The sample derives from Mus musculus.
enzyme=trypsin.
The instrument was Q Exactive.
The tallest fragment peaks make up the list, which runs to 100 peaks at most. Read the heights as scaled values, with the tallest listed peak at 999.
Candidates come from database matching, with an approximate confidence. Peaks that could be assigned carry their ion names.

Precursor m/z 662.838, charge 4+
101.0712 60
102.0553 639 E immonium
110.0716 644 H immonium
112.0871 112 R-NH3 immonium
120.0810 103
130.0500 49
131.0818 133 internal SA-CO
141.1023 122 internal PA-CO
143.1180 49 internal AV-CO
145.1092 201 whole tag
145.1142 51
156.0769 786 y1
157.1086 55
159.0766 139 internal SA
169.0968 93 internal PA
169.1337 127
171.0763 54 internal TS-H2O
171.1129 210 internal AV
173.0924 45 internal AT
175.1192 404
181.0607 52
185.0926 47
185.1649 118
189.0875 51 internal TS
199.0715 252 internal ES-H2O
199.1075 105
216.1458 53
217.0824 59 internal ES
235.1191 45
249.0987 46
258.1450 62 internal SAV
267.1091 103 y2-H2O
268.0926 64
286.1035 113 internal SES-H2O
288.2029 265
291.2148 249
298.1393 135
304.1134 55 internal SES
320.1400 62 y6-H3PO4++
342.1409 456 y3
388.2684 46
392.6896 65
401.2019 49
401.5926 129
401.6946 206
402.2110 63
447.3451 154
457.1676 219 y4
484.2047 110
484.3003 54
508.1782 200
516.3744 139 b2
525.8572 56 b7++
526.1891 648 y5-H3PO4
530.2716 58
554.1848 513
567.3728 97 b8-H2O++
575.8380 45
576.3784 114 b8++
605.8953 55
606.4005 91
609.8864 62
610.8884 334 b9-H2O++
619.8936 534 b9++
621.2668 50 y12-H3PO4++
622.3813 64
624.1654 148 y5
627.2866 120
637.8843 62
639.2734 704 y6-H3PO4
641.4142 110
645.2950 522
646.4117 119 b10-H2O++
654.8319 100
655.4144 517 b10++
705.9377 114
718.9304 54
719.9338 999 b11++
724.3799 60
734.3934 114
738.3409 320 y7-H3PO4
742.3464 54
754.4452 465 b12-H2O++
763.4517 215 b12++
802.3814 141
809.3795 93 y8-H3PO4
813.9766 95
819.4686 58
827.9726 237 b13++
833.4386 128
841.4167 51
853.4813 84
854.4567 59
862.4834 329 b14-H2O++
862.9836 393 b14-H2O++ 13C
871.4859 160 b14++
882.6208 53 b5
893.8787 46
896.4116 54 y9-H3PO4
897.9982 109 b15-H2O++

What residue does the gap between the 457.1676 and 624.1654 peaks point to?
The residue matching the gap of 166.9978 is serine (S) with phosphorylation, residue mass 166.9984.

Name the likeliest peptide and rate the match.
#1 (itraq4)-K(itraq4)VPRLPATSAESESAVIS(ph)DGEH: 99%